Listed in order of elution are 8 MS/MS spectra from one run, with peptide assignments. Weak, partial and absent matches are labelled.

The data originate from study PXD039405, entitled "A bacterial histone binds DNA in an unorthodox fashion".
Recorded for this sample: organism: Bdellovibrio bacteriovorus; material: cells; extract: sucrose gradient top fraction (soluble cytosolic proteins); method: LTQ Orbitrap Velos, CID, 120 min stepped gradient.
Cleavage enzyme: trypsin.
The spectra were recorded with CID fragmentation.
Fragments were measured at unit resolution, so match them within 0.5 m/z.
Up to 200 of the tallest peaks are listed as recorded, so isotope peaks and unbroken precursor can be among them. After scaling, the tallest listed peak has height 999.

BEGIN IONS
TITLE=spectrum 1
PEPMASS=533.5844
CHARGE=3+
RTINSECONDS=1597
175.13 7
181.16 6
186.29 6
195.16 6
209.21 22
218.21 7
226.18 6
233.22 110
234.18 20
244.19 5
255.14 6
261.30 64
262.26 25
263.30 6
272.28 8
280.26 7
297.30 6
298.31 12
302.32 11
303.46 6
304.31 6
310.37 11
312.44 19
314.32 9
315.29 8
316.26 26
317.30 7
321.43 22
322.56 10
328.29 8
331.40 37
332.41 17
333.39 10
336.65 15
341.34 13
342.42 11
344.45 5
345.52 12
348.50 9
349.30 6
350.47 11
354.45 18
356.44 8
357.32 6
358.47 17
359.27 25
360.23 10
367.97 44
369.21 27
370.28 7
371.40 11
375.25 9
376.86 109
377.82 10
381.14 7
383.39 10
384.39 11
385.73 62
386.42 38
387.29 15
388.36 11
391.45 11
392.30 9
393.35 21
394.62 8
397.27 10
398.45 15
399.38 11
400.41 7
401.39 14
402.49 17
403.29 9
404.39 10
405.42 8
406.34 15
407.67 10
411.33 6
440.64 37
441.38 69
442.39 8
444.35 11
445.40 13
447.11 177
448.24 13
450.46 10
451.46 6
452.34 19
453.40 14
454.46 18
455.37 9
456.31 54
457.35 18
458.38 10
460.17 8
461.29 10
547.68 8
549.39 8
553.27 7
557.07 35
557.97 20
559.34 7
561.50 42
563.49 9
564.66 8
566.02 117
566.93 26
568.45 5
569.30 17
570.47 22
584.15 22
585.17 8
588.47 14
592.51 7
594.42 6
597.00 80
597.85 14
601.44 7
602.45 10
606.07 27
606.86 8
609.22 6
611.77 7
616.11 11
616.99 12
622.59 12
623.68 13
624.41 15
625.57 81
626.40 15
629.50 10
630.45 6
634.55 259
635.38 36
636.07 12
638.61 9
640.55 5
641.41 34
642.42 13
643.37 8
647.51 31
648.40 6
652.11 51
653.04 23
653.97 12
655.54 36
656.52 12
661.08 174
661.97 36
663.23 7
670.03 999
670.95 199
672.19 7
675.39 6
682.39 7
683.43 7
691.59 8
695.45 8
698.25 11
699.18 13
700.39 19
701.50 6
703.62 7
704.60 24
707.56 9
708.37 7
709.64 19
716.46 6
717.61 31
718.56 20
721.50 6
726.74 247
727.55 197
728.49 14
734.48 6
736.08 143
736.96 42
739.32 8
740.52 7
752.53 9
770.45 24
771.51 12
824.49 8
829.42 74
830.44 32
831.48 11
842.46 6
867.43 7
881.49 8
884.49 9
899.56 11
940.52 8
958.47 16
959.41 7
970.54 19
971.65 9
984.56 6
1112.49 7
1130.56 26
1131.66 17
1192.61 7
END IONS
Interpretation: FLAHC(cam)AEEK(cam)GHDK (0.70)
Fragment matches:
a2: 233.22
b2: 261.30
y5^2+: 321.43
y6-H2O^2+: 376.86
y6^2+: 385.73
y11^3+: 447.11
y4: 456.31
y4 13C: 457.35
y9^2+: 566.02
y10-H2O^2+: 625.57
y10^2+: 634.55
y5: 641.41
y5 13C: 642.42
y11-H2O^2+ or b11-NH3^2+: 661.08
y11^2+: 670.03
y12^2+ or b12^2+: 726.74
y6: 770.45
y6 13C: 771.51
b7: 829.42
b7 13C: 830.44
y9: 1130.56
y9 13C: 1131.66

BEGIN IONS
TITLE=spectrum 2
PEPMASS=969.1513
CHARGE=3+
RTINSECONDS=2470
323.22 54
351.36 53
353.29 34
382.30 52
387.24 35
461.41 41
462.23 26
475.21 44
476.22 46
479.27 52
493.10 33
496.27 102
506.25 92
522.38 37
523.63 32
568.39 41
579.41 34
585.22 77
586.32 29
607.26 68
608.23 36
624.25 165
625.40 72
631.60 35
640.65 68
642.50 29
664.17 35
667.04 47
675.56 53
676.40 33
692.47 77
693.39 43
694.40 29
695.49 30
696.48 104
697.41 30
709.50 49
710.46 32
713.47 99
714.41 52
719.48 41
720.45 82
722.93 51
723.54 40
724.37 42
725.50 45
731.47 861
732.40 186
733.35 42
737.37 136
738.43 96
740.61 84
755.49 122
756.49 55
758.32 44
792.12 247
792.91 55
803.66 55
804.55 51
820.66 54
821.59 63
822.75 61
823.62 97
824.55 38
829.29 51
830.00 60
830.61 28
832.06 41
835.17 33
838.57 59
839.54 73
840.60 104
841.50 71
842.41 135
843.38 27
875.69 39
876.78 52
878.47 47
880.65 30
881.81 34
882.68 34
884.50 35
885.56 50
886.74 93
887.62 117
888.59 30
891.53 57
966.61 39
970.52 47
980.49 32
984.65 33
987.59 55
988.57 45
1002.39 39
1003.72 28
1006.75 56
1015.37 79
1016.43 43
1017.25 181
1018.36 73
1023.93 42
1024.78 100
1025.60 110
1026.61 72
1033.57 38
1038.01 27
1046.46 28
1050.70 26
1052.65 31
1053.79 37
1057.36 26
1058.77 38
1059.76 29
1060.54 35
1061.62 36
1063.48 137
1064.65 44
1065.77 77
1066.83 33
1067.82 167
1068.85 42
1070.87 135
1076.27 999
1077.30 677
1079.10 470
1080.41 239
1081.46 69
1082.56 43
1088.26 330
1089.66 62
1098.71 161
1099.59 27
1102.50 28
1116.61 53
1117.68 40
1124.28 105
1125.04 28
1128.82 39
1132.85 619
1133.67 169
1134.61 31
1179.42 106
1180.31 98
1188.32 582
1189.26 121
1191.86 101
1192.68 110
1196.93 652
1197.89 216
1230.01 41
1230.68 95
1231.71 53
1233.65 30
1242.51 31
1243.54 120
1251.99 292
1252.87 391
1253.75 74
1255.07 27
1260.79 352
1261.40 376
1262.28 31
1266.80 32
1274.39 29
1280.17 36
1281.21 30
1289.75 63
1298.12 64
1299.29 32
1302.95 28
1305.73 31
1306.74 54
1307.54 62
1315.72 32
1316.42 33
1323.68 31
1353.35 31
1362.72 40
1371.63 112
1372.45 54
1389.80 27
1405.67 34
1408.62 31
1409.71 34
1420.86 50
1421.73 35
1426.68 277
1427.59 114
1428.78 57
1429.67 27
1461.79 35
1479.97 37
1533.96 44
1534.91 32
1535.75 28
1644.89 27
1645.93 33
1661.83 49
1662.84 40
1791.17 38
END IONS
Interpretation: EAK(cam)QQITQNPQRPVNEQQPQTEEK (0.70)
Fragment matches:
b4-H2O: 496.27
y4: 506.25
b5: 642.50
y6-H2O: 713.47
y6-H2O 13C: 714.41
y6: 731.47
y6 13C: 732.40
b6-H2O: 737.37
b12^2+: 740.61
b6: 755.49
b6 13C: 756.49
y13^2+: 792.12
y7-NH3: 842.41
y7-NH3 13C: 843.38
b15-H2O^2+: 886.74
b8: 984.65
y8: 987.59
y17^2+: 1025.60
y18^2+: 1076.27
b18-H2O^2+: 1079.10
b18^2+: 1088.26
b9: 1098.71
y9: 1116.61
y9 13C: 1117.68
y19^2+: 1132.85
b20-H2O^2+: 1191.86
y20^2+: 1196.93
y10: 1230.68
y10 13C: 1231.71
y21^2+: 1260.79
b11: 1323.68
y12: 1426.68
y12 13C: 1427.59
b12: 1479.97

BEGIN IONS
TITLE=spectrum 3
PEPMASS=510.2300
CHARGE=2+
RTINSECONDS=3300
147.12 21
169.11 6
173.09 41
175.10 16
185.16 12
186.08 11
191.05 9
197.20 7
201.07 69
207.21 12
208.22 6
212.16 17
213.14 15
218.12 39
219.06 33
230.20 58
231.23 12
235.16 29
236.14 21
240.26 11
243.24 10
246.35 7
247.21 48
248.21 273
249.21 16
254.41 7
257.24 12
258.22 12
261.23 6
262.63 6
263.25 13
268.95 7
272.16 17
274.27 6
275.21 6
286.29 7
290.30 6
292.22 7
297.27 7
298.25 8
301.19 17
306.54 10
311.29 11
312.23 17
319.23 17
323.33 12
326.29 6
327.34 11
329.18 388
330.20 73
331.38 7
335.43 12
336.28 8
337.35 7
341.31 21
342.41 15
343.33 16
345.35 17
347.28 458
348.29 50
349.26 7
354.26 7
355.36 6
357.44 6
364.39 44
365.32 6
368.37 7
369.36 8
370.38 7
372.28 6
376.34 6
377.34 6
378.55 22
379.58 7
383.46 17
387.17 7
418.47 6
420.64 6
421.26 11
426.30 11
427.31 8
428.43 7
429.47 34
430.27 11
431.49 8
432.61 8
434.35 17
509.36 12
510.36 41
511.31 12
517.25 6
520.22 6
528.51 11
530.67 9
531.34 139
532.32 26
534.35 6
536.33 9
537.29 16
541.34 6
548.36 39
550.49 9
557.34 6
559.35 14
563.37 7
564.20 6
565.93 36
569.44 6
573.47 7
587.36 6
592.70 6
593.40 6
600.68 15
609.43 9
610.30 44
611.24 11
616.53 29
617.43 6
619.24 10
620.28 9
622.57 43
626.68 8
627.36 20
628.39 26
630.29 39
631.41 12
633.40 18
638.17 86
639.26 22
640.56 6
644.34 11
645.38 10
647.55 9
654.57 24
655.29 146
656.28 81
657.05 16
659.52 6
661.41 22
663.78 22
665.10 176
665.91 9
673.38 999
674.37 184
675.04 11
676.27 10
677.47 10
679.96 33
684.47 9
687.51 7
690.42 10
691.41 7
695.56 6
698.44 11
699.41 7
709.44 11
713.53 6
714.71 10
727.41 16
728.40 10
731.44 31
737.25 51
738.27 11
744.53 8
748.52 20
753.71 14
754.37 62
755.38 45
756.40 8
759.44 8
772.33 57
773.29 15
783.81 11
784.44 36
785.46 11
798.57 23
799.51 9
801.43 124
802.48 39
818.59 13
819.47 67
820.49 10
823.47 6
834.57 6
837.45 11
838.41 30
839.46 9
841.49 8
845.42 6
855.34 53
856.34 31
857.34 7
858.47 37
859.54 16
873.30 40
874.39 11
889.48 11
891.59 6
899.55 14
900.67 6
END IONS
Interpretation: C(cam)GQ(deam)YYVTK (0.70)
Fragment matches:
y1: 147.12
b2: 218.12
y2-H2O: 230.20
y2: 248.21
b3-H2O: 329.18
y3: 347.28
b5-H2O: 655.29
y5: 673.38
y5 13C: 674.37
b6-H2O: 754.37
b6: 772.33
b6 13C: 773.29
y6-H2O: 784.44
y6-H2O 13C: 785.46
b7-H2O: 855.34
b7: 873.30
b7 13C: 874.39

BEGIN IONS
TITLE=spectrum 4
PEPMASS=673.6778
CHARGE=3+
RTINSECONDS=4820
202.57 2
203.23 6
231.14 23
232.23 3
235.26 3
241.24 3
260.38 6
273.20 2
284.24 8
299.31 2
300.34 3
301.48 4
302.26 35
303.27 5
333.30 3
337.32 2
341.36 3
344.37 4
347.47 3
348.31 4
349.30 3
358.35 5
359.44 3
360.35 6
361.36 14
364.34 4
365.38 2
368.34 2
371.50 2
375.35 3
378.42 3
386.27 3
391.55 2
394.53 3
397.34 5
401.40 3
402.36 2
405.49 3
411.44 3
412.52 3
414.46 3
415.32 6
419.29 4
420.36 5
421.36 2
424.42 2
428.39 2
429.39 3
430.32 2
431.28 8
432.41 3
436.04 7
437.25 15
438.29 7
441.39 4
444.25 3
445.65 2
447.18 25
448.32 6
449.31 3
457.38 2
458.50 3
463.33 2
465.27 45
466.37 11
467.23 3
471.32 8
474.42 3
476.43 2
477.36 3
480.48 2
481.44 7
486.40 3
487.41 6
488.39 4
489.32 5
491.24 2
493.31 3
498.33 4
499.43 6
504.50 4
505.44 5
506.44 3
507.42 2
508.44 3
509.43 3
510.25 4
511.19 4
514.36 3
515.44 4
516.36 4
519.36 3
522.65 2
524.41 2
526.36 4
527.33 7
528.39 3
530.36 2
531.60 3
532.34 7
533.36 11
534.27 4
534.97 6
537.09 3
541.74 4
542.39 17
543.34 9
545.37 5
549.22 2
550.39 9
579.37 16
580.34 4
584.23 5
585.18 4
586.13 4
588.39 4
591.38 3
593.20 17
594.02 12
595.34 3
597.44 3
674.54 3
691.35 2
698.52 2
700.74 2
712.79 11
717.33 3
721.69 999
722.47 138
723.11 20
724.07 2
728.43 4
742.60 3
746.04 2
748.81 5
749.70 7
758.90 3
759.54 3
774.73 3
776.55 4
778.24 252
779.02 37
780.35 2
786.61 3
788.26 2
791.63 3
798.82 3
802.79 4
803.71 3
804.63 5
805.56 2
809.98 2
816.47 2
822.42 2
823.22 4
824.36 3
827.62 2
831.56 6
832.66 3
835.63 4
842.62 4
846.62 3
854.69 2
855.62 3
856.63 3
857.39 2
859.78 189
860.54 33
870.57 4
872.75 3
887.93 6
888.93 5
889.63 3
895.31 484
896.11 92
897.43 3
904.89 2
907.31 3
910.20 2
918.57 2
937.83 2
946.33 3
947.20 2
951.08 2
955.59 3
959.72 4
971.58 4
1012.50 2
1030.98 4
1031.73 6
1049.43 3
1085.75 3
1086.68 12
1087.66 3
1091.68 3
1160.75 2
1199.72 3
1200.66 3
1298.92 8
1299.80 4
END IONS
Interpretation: TEAYIPPREQIPGEQYK (0.90)
Modifications: none; Precursor error: +0.3 ppm; Intensity explained: 66%; Protein match: Transcription termination/antitermination protein NusA (nusA, A0A150WBV4); Species: Bdellovibrio bacteriovorus
Fragment matches:
b2: 231.14
b3: 302.26
b4-H2O: 447.18
b4-H2O 13C: 448.32
b4: 465.27
b4 13C: 466.37
y12^2+: 721.69
y13^2+: 778.24
y14^2+: 859.78
y15^2+: 895.31

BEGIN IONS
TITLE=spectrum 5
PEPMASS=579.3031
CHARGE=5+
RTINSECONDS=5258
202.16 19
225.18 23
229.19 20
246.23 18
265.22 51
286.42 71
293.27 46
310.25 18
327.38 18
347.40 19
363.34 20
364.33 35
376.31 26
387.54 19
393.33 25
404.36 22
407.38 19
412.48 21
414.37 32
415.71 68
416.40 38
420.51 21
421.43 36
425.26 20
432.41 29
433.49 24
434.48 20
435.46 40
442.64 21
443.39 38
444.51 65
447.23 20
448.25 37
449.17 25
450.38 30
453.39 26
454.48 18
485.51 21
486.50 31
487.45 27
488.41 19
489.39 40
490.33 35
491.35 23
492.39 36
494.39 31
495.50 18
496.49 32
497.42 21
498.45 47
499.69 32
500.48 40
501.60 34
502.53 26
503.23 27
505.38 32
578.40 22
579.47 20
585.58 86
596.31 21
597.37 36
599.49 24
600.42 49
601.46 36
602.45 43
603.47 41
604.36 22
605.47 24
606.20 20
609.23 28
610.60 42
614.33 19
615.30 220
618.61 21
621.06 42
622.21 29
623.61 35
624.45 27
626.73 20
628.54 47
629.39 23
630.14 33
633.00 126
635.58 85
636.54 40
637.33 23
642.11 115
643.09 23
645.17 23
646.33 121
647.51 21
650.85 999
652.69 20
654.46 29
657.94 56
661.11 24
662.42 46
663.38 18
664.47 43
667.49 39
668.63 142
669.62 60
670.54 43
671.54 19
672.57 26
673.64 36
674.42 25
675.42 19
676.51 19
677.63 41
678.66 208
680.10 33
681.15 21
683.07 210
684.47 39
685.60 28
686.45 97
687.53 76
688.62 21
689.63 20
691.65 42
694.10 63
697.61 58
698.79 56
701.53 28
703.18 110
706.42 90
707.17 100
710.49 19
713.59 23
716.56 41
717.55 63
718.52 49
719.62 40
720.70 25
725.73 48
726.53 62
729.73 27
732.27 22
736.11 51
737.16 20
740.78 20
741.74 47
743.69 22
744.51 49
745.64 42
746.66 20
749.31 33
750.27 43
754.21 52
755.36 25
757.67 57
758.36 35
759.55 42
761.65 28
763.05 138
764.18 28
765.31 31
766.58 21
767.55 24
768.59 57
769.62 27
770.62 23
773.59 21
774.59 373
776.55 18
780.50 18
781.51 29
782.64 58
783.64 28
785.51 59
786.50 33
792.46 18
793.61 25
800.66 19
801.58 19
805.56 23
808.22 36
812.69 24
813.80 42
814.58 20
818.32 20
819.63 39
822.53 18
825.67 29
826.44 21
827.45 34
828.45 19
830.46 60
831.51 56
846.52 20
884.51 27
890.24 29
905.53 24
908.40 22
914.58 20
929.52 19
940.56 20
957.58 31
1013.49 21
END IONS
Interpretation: YEAAHLRPYYEGLSKVEVVDSHTVK with an M+2 precursor (0.99)
Modifications: none; Intensity explained: 3%; Protein match: ABC-type Dipeptide transport protein, periplasmic (dppA, Q6MQU9); Species: Bdellovibrio bacteriovorus
Fragment matches:
b10^2+: 633.00
y6: 686.45
y8: 884.51
y9: 1013.49

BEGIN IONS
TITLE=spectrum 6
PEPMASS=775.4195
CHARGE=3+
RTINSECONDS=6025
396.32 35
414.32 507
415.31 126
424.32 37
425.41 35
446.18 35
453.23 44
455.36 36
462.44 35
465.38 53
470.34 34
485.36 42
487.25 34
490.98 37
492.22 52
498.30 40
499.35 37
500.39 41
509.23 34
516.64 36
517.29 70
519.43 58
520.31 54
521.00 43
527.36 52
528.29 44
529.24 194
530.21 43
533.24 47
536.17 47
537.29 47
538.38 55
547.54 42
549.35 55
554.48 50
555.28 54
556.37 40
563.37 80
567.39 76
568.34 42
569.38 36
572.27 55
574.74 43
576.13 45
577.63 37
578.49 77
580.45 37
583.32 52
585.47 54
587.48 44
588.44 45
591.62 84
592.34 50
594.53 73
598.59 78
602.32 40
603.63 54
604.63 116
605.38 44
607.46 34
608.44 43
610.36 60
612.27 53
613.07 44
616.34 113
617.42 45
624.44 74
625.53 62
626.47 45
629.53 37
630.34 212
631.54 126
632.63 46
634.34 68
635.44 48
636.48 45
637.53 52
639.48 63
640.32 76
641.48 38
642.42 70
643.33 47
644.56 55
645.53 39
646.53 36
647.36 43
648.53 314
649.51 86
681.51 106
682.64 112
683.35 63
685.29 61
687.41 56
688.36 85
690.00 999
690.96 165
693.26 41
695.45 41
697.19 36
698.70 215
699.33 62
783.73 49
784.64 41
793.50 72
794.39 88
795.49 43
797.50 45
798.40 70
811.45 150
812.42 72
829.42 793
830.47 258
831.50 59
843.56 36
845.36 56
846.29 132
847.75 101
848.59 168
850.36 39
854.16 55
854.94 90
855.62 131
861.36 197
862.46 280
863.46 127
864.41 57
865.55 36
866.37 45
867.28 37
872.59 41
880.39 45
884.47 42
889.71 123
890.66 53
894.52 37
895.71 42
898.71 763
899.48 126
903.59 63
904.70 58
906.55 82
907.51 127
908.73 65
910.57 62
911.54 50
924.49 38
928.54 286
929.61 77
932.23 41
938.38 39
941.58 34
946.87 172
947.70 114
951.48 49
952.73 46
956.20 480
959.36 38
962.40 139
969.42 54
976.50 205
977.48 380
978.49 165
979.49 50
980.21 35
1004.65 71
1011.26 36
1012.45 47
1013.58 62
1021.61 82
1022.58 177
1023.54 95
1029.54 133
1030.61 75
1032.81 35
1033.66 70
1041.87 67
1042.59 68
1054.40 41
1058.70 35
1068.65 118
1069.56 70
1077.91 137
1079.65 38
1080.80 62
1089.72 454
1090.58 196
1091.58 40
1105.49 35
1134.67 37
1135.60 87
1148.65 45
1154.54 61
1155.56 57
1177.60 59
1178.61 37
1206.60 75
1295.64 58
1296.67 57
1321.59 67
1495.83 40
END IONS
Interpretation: AVAC(cam)DVPK(cam)AVNLTVAQTDPGIK (0.70)
Fragment matches:
y4: 414.32
y4 13C: 415.31
b5: 517.29
y5: 529.24
y5 13C: 530.21
b6: 616.34
b6 13C: 617.42
y6: 630.34
b12^2+: 648.53
b13-H2O^2+: 690.00
y8-H2O: 811.45
y8: 829.42
y8 13C: 830.47
y16^2+: 854.94
b17-H2O^2+: 889.71
b17^2+: 898.71
y9: 928.54
y9 13C: 929.61
b18^2+: 956.20
y18^2+: 962.40
y10: 1029.54
y10 13C: 1030.61
b10 or y20-H2O^2+: 1068.65
y20^2+: 1077.91
b21^2+: 1089.72
b12: 1295.64
b12 13C: 1296.67
b14: 1495.83

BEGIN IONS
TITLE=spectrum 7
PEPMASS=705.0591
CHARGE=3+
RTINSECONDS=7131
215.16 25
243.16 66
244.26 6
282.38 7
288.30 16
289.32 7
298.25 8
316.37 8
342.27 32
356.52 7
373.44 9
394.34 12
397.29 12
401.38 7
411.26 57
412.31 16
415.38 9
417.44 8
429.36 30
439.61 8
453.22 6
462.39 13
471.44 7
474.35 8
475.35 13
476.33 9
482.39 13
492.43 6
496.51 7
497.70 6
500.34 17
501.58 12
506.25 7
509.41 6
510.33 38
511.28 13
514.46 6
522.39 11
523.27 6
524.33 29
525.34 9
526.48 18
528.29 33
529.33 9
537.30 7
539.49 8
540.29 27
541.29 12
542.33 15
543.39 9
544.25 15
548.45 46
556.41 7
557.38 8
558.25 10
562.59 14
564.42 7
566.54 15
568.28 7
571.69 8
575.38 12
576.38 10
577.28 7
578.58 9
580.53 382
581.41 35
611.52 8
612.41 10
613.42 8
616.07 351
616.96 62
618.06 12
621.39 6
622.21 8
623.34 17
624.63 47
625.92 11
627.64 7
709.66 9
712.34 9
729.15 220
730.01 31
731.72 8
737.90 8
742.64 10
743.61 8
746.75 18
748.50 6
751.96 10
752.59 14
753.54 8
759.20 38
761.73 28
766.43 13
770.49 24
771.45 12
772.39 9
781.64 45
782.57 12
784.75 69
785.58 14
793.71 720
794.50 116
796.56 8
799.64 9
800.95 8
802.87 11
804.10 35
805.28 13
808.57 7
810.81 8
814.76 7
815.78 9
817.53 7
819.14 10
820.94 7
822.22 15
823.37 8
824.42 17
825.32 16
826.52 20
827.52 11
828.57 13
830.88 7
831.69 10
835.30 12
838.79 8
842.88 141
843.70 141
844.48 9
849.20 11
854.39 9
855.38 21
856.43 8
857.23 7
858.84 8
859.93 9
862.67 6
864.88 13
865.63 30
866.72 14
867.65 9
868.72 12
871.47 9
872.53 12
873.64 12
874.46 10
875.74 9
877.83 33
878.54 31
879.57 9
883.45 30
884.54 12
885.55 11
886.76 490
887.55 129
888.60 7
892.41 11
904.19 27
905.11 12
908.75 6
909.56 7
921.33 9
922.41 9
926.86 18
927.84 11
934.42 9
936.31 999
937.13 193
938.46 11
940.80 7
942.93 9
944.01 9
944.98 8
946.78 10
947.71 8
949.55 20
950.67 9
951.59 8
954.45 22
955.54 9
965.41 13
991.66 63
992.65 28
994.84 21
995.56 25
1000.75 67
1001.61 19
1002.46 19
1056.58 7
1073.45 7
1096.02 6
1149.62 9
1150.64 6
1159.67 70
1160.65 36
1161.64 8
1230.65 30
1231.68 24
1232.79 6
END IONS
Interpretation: IEVSVELIAPIAM(ox)EK(cam)ELR (0.65); else IEVSVELIAPIAM(ox)E(cam)KELR (0.10)
Positional isomers that this scan does not fully resolve.
Fragment matches under the best match:
b2: 243.16
b3: 342.27
b4: 429.36
b5-H2O: 510.33
b5-H2O 13C: 511.28
b5: 528.29
b5 13C: 529.33
y9^2+: 580.53
y10^2+: 616.07
y12^2+: 729.15
b7: 770.49
b7 13C: 771.45
y13^2+: 793.71
y14^2+: 842.88
y6: 878.54
y6 13C: 879.57
b8: 883.45
b8 13C: 884.54
y15^2+: 886.76
y16^2+: 936.31
b9: 954.45
b9 13C: 955.54
y17^2+: 1000.75
y9: 1159.67
y9 13C: 1160.65
y10: 1230.65
y10 13C: 1231.68

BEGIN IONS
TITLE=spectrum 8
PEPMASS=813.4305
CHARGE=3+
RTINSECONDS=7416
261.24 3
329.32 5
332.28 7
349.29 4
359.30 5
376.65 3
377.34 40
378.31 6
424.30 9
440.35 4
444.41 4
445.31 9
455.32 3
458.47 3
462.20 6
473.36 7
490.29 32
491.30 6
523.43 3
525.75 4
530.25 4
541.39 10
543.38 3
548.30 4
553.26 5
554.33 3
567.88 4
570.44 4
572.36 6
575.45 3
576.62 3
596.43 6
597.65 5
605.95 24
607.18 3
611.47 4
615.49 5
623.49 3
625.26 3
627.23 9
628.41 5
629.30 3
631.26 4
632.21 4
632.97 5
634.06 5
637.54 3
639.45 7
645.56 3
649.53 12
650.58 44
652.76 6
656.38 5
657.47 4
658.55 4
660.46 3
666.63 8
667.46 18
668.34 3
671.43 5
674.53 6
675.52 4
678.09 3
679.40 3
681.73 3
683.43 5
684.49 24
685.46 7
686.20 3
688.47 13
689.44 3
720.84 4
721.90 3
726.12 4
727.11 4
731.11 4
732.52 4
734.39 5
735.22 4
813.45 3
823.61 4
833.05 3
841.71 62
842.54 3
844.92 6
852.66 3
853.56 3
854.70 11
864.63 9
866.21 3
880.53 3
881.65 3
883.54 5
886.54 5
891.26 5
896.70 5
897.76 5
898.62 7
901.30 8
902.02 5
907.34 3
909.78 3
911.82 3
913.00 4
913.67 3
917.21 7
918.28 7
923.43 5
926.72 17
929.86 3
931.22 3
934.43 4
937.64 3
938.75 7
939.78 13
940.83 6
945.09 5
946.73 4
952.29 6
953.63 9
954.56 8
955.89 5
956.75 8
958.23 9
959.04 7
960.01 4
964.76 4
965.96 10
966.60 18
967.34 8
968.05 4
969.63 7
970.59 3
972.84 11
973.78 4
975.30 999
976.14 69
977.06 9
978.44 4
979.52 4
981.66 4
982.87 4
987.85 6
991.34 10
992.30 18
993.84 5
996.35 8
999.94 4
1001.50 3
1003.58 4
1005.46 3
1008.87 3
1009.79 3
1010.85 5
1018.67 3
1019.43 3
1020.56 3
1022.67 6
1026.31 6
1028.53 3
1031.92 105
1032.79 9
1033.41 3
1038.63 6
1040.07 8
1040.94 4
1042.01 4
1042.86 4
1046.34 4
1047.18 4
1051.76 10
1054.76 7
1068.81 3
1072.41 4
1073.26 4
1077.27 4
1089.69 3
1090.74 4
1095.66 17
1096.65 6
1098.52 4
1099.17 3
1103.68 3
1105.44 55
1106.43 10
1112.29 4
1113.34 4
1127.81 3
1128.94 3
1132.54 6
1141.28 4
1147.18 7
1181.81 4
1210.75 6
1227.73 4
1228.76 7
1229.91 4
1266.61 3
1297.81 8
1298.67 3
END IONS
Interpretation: DNFLPGISAIISN(deam)GHTQAQQVVK (0.80)
Fragment matches:
b3: 377.34
b3 13C: 378.31
b4: 490.29
b4 13C: 491.30
y19^3+: 650.58
y16^2+: 841.71
y19^2+: 975.30
y20^2+: 1031.92
y21^2+: 1105.44